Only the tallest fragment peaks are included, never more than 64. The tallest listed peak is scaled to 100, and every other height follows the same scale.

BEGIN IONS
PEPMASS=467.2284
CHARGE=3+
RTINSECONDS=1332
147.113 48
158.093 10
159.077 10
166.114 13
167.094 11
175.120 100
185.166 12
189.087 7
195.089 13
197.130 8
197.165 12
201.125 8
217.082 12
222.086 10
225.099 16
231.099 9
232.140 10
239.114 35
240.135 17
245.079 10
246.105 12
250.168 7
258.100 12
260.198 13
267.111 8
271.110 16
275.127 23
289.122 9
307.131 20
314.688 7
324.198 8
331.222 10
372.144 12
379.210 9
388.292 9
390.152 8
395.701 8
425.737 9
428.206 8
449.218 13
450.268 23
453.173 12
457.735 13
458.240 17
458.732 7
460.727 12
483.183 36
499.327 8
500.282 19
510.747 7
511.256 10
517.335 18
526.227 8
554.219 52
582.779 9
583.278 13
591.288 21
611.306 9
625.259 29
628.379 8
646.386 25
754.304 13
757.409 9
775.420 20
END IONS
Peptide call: THEDAAEEEKLK
Posterior probability: 0.99
Modified residues: none
Formula: C58H94N16O24
Precursor error: +0.5 ppm
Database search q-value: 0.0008
From protein: UDP-xylose and UDP-N-acetylglucosamine transporter (A0A8R1WIQ2)
Organism: Bombyx mori
Precursor neutral mass: 1398.663 Da
Order not fixed by the main ion series: T1-H2, E3-D4
Ions assigned: 147.113 [y1 +K]; 260.198 [y2 +L]; 388.292 [y3 +K]; 517.335 [y4 +E]; 775.420 [y6 +EE]; 239.114 [b2 +TH]; 483.183 [b4 +ED]; 554.219 [b5 +A]; 625.259 [b6 +A]; 754.304 [b7 +E]; 499.327 [y4-H2O]; 250.168 [y4-H2O++]; 314.688 [y5-H2O++]; 757.409 [y6-H2O]; 379.210 [y6-H2O++]; 526.227 [a5]; 453.173 [internal HEDA]

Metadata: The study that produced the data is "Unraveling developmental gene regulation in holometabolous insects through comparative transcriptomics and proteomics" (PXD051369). The biological material was derived from Bombyx mori. Protease for the digest: trypsin. Note that the data were acquired on Orbitrap Exploris 480 with HCD fragmentation.